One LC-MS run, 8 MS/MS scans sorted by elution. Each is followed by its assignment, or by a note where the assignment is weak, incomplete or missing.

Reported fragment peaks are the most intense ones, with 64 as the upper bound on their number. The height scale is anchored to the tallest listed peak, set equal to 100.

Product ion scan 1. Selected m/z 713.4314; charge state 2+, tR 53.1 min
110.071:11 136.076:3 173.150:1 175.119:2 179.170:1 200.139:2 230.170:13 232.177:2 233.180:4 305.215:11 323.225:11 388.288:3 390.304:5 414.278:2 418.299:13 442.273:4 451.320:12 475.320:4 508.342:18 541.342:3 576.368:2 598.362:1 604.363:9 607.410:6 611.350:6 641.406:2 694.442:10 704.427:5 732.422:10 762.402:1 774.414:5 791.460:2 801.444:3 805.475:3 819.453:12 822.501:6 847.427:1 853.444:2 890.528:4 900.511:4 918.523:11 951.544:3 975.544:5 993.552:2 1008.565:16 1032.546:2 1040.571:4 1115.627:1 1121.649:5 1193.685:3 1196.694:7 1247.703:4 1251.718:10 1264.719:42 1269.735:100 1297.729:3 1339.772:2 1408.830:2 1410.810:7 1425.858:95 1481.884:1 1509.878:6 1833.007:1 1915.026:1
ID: (tmtpro)-LGEQSVGK(tmtpro)
Reliability: 0.99
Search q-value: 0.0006
Identified fragments:
110.071 11 ?
136.076 3 ?
173.150 1 ?
175.119 2 ?
179.170 1 ?
200.139 2 ?
230.170 13 ?
232.177 2 ?
233.180 4 ?
305.215 11 whole tag
323.225 11 ?
388.288 3 ?
390.304 5 a1
414.278 2 ?
418.299 13 b1
442.273 4 ?
451.320 12 y1
475.320 4 b2
508.342 18 y2
541.342 3 ?
576.368 2 a3
598.362 1 ?
604.363 9 b3
607.410 6 y3
611.350 6 ?
641.406 2 ?
694.442 10 y4
704.427 5 prec-H2O++
732.422 10 b4
762.402 1 ?
774.414 5 ?
791.460 2 a5
801.444 3 b5-H2O
805.475 3 y5-NH3
819.453 12 b5
822.501 6 y5
847.427 1 ?
853.444 2 ?
890.528 4 a6
900.511 4 b6-H2O
918.523 11 b6
951.544 3 y6
975.544 5 b7
993.552 2 ?
1008.565 16 y7
1032.546 2 ?
1040.571 4 ?
1115.627 1 ?
1121.649 5 ?
1193.685 3 ?
1196.694 7 ?
1247.703 4 ?
1251.718 10 ?
1264.719 42 ?
1269.735 100 ?
1297.729 3 ?
1339.772 2 ?
1408.830 2 ?
1410.810 7 ?
1425.858 95 prec
1481.884 1 ?
1509.878 6 ?
1833.007 1 ?
1915.026 1 ?

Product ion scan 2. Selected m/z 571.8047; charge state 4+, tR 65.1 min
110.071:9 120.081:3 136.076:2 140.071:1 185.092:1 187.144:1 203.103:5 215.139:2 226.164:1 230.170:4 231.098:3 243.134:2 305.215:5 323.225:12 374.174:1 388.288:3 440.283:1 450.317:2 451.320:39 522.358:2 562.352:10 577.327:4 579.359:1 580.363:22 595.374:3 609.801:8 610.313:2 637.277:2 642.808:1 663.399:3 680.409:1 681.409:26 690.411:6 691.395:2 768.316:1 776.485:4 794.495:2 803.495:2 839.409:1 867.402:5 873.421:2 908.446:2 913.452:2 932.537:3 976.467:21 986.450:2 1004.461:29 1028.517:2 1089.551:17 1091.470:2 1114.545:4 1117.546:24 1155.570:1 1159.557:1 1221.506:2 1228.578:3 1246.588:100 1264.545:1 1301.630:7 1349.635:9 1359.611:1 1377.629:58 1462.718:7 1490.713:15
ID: (tmtpro)-MSSPC(cam)HIEMILTEK(tmtpro)
Reliability: 0.99
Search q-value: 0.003
Identified fragments:
110.071 9 Imm-H
120.081 3 ?
136.076 2 ?
140.071 1 ?
185.092 1 int. SP
187.144 1 int. LT-CO
203.103 5 int. TE-CO
215.139 2 int. LT
226.164 1 y1++
230.170 4 ?
231.098 3 int. TE
243.134 2 int. IE
305.215 5 whole tag
323.225 12 ?
374.174 1 int. IEM
388.288 3 ?
440.283 1 ?
450.317 2 ?
451.320 39 y1
522.358 2 ?
562.352 10 y2-H2O
577.327 4 ?
579.359 1 ?
580.363 22 y2
595.374 3 ?
609.801 8 ?
610.313 2 b3
637.277 2 int. PC(cam)HIE
642.808 1 ?
663.399 3 y3-H2O
680.409 1 ?
681.409 26 y3
690.411 6 ?
691.395 2 ?
768.316 1 int. PC(cam)HIEM
776.485 4 y4-H2O
794.495 2 y4
803.495 2 ?
839.409 1 a5
867.402 5 b5
873.421 2 ?
908.446 2 b13-H2O++
913.452 2 ?
932.537 3 ?
976.467 21 a6
986.450 2 b6-H2O
1004.461 29 b6
1028.517 2 ?
1089.551 17 a7
1091.470 2 ?
1114.545 4 ?
1117.546 24 b7
1155.570 1 ?
1159.557 1 ?
1221.506 2 ?
1228.578 3 b8-H2O
1246.588 100 b8
1264.545 1 ?
1301.630 7 ?
1349.635 9 a9
1359.611 1 b9-H2O
1377.629 58 b9
1462.718 7 a10
1490.713 15 b10

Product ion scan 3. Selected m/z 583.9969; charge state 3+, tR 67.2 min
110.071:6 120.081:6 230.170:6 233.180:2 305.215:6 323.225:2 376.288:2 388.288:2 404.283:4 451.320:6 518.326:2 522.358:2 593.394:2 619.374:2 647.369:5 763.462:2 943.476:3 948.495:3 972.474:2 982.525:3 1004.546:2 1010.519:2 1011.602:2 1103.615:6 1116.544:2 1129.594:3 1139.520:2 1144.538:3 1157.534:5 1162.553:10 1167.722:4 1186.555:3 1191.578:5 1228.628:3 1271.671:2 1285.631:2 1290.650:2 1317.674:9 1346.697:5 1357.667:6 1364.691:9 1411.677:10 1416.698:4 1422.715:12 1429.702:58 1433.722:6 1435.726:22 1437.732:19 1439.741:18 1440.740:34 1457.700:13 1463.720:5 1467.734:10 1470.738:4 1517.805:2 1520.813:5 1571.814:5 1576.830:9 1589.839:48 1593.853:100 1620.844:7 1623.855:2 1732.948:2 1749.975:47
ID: unassigned

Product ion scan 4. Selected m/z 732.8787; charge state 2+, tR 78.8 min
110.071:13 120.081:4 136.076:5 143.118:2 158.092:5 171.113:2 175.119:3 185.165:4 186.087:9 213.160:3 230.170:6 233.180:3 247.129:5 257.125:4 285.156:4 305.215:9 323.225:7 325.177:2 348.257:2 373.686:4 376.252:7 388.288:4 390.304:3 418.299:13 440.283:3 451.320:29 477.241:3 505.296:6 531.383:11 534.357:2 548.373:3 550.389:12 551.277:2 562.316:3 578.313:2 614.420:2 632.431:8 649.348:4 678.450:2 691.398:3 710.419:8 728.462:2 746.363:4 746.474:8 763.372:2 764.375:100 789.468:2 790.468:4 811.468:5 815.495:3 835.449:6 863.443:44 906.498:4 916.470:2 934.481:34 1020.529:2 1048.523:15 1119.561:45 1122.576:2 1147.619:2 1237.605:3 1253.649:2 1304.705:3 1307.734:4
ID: (tmtpro)-AEGSDVANAVLD
Reliability: 0.99
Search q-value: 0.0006
Identified fragments:
110.071 13 ?
120.081 4 ?
136.076 5 ?
143.118 2 int. VA-CO
158.092 5 int. AN-CO
171.113 2 int. VA
175.119 3 ?
185.165 4 int. VL-CO
186.087 9 int. AN
213.160 3 int. VL
230.170 6 ?
233.180 3 ?
247.129 5 y2
257.125 4 int. ANA
285.156 4 int. VAN
305.215 9 whole tag
323.225 7 ?
325.177 2 ?
348.257 2 a1
373.686 4 ?
376.252 7 b1
388.288 4 ?
390.304 3 ?
418.299 13 ?
440.283 3 ?
451.320 29 ?
477.241 3 ?
505.296 6 b2
531.383 11 ?
534.357 2 ?
548.373 3 ?
550.389 12 ?
551.277 2 ?
562.316 3 b3
578.313 2 ?
614.420 2 ?
632.431 8 ?
649.348 4 b4
678.450 2 ?
691.398 3 ?
710.419 8 ?
728.462 2 ?
746.363 4 b5-H2O
746.474 8 ?
763.372 2 ?
764.375 100 b5
789.468 2 ?
790.468 4 ?
811.468 5 ?
815.495 3 ?
835.449 6 a6
863.443 44 b6
906.498 4 ?
916.470 2 b7-H2O
934.481 34 b7
1020.529 2 a8
1048.523 15 b8
1119.561 45 b9
1122.576 2 ?
1147.619 2 ?
1237.605 3 ?
1253.649 2 ?
1304.705 3 ?
1307.734 4 ?

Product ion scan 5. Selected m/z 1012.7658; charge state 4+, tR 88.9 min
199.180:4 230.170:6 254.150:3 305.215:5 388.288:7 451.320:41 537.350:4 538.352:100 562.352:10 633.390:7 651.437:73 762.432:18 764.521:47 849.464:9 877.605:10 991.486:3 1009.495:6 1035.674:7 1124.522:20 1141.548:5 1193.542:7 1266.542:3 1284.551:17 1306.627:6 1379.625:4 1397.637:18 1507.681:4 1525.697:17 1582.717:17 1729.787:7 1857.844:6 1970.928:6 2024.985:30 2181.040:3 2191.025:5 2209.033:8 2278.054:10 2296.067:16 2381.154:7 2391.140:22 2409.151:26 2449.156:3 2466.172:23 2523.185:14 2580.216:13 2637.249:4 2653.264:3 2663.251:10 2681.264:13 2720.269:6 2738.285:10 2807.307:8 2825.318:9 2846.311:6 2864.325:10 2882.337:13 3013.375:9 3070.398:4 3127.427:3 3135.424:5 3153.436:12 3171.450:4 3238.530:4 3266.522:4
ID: K(tmtpro)EAESC(cam)DC(cam)LQGFQLTHSLGGGTGSGMGTLLISK(tmtpro)
Reliability: 0.99
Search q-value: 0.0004
Identified fragments:
199.180 4 ?
230.170 6 ?
254.150 3 ?
305.215 5 whole tag
388.288 7 ?
451.320 41 y1
537.350 4 ?
538.352 100 y2
562.352 10 b2
633.390 7 b3
651.437 73 y3
762.432 18 b4
764.521 47 y4
849.464 9 b5
877.605 10 y5
991.486 3 b6-H2O
1009.495 6 b6
1035.674 7 y7
1124.522 20 b7
1141.548 5 ?
1193.542 7 ?
1266.542 3 b8-H2O
1284.551 17 b8
1306.627 6 ?
1379.625 4 b9-H2O
1397.637 18 b9
1507.681 4 b10-H2O
1525.697 17 b10
1582.717 17 b11
1729.787 7 b12
1857.844 6 b13
1970.928 6 b14
2024.985 30 ?
2181.040 3 a16
2191.025 5 b16-H2O
2209.033 8 b16
2278.054 10 b17-H2O
2296.067 16 b17
2381.154 7 a18
2391.140 22 b18-H2O
2409.151 26 b18
2449.156 3 b19-NH3
2466.172 23 b19
2523.185 14 b20
2580.216 13 b21
2637.249 4 ?
2653.264 3 a22
2663.251 10 b22-H2O
2681.264 13 b22
2720.269 6 b23-H2O
2738.285 10 b23
2807.307 8 b24-H2O
2825.318 9 b24
2846.311 6 ?
2864.325 10 b25-H2O
2882.337 13 b25
3013.375 9 b26
3070.398 4 b27
3127.427 3 ?
3135.424 5 ?
3153.436 12 b28-H2O
3171.450 4 b28
3238.530 4 ?
3266.522 4 b29-H2O

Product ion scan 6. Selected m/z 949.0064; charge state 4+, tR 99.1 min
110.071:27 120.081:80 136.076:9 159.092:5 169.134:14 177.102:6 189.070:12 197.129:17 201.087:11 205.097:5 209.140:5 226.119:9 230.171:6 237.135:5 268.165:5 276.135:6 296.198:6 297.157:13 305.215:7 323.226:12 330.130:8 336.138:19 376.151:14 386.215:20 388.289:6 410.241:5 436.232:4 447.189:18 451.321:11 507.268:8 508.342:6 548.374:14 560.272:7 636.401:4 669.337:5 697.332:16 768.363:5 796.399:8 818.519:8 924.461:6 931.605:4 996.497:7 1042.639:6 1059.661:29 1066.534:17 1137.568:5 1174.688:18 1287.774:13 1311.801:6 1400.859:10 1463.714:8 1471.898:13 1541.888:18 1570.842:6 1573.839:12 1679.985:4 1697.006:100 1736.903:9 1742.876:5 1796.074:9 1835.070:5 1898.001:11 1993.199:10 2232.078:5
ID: MGFAEEAPYDAIHVGAAAPVVPQALIDQLK(tmtpro)PGGR
Reliability: 0.90
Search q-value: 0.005
Identified fragments:
110.071 27 Imm-H
120.081 80 Imm-F
136.076 9 Imm-Y
159.092 5 ?
169.134 14 int. PV-CO
177.102 6 int. GF-CO
189.070 12 b2
197.129 17 int. PV
201.087 11 int. AE
205.097 5 int. GF
209.140 5 int. HV-CO
226.119 9 int. PQ
230.171 6 ?
237.135 5 int. HV
268.165 5 int. APV
276.135 6 int. GFA
296.198 6 int. PVV
297.157 13 int. PQA
305.215 7 whole tag
323.226 12 ?
330.130 8 int. AEE
336.138 19 b3
376.151 14 int. PYD
386.215 20 y4
388.289 6 ?
410.241 5 int. PQAL
436.232 4 ?
447.189 18 int. APYD
451.321 11 ?
507.268 8 ?
508.342 6 ?
548.374 14 ?
560.272 7 int. PYDAI
636.401 4 ?
669.337 5 ?
697.332 16 int. PYDAIH
768.363 5 ?
796.399 8 ?
818.519 8 y5
924.461 6 ?
931.605 4 y6
996.497 7 ?
1042.639 6 y7-NH3
1059.661 29 y7
1066.534 17 ?
1137.568 5 ?
1174.688 18 y8
1287.774 13 y9
1311.801 6 ?
1400.859 10 y10
1463.714 8 ?
1471.898 13 y11
1541.888 18 ?
1570.842 6 ?
1573.839 12 ?
1679.985 4 y13-NH3
1697.006 100 y13
1736.903 9 ?
1742.876 5 ?
1796.074 9 y14
1835.070 5 ?
1898.001 11 ?
1993.199 10 ?
2232.078 5 ?

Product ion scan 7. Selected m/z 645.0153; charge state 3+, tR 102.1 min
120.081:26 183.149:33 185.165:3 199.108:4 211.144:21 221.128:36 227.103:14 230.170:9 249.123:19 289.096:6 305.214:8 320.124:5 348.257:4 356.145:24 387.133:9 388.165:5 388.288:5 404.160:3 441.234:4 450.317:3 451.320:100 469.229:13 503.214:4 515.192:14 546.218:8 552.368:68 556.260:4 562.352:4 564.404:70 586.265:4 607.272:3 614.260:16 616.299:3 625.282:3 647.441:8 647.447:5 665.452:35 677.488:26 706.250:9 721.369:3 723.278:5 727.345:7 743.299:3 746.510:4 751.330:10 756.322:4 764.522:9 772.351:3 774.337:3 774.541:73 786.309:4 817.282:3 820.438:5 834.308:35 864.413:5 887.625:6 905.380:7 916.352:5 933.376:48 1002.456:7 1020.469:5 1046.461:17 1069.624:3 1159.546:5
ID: TFFPEEISSMVLTK(tmtpro)
Reliability: 0.99
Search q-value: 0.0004
Identified fragments:
120.081 26 Imm-F
183.149 33 ?
185.165 3 ?
199.108 4 ?
211.144 21 ?
221.128 36 a2
227.103 14 ?
230.170 9 ?
249.123 19 b2
289.096 6 ?
305.214 8 whole tag
320.124 5 ?
348.257 4 ?
356.145 24 int. PEE
387.133 9 ?
388.165 5 ?
388.288 5 ?
404.160 3 ?
441.234 4 ?
450.317 3 ?
451.320 100 y1
469.229 13 int. PEEI
503.214 4 int. FPEE
515.192 14 ?
546.218 8 ?
552.368 68 y2
556.260 4 int. PEEIS
562.352 4 ?
564.404 70 ?
586.265 4 ?
607.272 3 ?
614.260 16 ?
616.299 3 ?
625.282 3 ?
647.441 8 y3-H2O
647.447 5 ?
665.452 35 y3
677.488 26 ?
706.250 9 ?
721.369 3 ?
723.278 5 ?
727.345 7 ?
743.299 3 ?
746.510 4 y4-H2O
751.330 10 b6
756.322 4 ?
764.522 9 y4
772.351 3 ?
774.337 3 ?
774.541 73 ?
786.309 4 ?
817.282 3 ?
820.438 5 ?
834.308 35 ?
864.413 5 b7
887.625 6 ?
905.380 7 ?
916.352 5 ?
933.376 48 ?
1002.456 7 ?
1020.469 5 b9-H2O
1046.461 17 ?
1069.624 3 y7
1159.546 5 ?

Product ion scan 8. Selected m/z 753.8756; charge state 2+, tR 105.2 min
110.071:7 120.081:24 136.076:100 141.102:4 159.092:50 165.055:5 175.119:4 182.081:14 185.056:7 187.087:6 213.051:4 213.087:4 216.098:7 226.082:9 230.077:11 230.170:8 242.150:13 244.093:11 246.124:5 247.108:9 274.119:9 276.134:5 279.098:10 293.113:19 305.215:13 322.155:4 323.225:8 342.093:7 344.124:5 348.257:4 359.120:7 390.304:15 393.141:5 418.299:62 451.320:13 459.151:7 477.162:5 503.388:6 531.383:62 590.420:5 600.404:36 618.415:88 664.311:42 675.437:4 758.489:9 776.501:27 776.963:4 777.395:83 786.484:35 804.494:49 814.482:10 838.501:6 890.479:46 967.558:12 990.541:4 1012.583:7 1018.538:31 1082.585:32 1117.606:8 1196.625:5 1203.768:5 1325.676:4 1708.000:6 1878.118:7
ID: (tmtpro)-LISWYDNEY
Reliability: 0.99
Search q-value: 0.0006
Identified fragments:
110.071 7 ?
120.081 24 ?
136.076 100 Imm-Y
141.102 4 ?
159.092 50 Imm-W
165.055 5 ?
175.119 4 ?
182.081 14 y1
185.056 7 ?
187.087 6 ?
213.051 4 ?
213.087 4 ?
216.098 7 int. NE-CO
226.082 9 int. NE-H2O
230.077 11 int. DN
230.170 8 ?
242.150 13 ?
244.093 11 int. NE
246.124 5 int. SW-CO
247.108 9 ?
274.119 9 int. SW
276.134 5 ?
279.098 10 int. YD
293.113 19 y2-H2O
305.215 13 whole tag
322.155 4 ?
323.225 8 ?
342.093 7 ?
344.124 5 ?
348.257 4 ?
359.120 7 int. DNE
390.304 15 a1
393.141 5 int. YDN
418.299 62 b1
451.320 13 ?
459.151 7 ?
477.162 5 ?
503.388 6 a2
531.383 62 b2
590.420 5 a3
600.404 36 b3-H2O
618.415 88 b3
664.311 42 ?
675.437 4 ?
758.489 9 ?
776.501 27 a4
776.963 4 ?
777.395 83 ?
786.484 35 b4-H2O
804.494 49 b4
814.482 10 ?
838.501 6 ?
890.479 46 ?
967.558 12 b5
990.541 4 ?
1012.583 7 ?
1018.538 31 ?
1082.585 32 b6
1117.606 8 ?
1196.625 5 b7
1203.768 5 ?
1325.676 4 b8
1708.000 6 ?
1878.118 7 ?

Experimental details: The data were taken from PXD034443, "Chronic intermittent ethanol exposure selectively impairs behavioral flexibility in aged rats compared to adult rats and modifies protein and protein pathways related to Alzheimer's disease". Taxonomy: Rattus norvegicus. Sample conditions: material: hippocampus; time: young adult (8 weeks old at start); tmt mix: ethanol gavage and water gavage rats; fraction: 5. Protease: trypsin. The measurements were made on Q Exactive HF.